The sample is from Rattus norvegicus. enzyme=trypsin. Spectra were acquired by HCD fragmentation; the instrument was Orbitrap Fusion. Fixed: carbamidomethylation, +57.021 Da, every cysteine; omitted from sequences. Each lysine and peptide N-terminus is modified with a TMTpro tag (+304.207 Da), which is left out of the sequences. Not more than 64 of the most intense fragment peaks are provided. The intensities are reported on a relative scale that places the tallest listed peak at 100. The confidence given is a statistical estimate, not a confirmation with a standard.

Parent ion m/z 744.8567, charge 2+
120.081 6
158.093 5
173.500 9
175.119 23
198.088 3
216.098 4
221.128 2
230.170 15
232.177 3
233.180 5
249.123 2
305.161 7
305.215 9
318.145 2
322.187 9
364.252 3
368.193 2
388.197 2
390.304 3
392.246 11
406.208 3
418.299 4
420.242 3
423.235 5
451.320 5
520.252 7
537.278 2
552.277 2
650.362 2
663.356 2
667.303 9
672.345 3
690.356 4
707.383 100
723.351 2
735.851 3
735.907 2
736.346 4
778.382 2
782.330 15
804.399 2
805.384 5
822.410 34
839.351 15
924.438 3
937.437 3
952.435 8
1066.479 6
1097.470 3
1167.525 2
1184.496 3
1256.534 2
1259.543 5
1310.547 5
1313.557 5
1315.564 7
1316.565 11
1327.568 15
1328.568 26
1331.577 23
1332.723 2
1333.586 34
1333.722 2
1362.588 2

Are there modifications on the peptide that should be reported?
No, none to report.

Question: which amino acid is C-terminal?
Arginine, symbol R.

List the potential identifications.
SCDDGLNTFR
Chance of being right: 0.99
Close rivals: none in contention

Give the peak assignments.
120.081  immonium F
158.093  y1-NH3
175.119  y1
198.088  internal-NT-H2O
216.098  internal-NT
221.128  internal-TF-CO
249.123  internal-TF
305.161  y2-NH3
305.215  cleaved tag
322.187  y2
364.252  a1
392.246  b1
406.208  y3-NH3
423.235  y3
520.252  y4-NH3
537.278  y4
552.277  b2
650.362  y5
667.303  b3
690.356  y6-NH3
707.383  y6
735.851  p-H2O^2
736.346  p-NH3^2
782.330  b4
804.399  y7-H2O
805.384  y7-NH3
822.410  y7
839.351  b5
924.438  a6
937.437  y8
952.435  b6
1066.479  b7
1097.470  y9
1167.525  b8

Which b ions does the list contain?
b1, b2, b3, b4, b5, b6, b7 and b8.